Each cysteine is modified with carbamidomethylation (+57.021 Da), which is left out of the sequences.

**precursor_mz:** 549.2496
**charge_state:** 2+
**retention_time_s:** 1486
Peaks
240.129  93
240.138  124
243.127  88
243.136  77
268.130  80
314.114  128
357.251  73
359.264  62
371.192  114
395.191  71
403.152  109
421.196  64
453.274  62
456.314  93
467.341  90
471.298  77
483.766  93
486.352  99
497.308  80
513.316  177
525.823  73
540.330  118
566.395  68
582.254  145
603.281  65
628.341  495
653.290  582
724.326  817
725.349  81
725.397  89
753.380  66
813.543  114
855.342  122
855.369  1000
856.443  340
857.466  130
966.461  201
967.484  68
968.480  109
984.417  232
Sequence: IEMAAYEDR
Certainty: very high
Alternatives: -
Chemical formula: C46H72N12O17S
Mass error: -1.1 ppm
Share of listed intensity explained: 42%
Protein match: histidine kinase (kdpD, A0A0H3C8H5)
Protein positions: 798-806
Taxon: Caulobacter vibrioides
Observed mass: 1096.485 Da
Fragment assignments:
  855.369 y7+
  724.326 y6+
  653.290 y5+
  984.417 y8+
  582.254 y4+
  243.136 b2+
Probable co-eluting peptide: LQEVDAPAVR, charge 2, m/z 549.30; its peaks: b3+ 371.192, y5+ 513.316, y6+ 628.341, b7+ 753.380

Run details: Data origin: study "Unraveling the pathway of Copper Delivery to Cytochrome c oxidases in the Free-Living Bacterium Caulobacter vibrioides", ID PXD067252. Species of origin: Caulobacter vibrioides NA1000. Conditions of this sample: strain: NA1000; material: whole cells. Digestion was done with trypsin. Spectra from timsTOF Pro.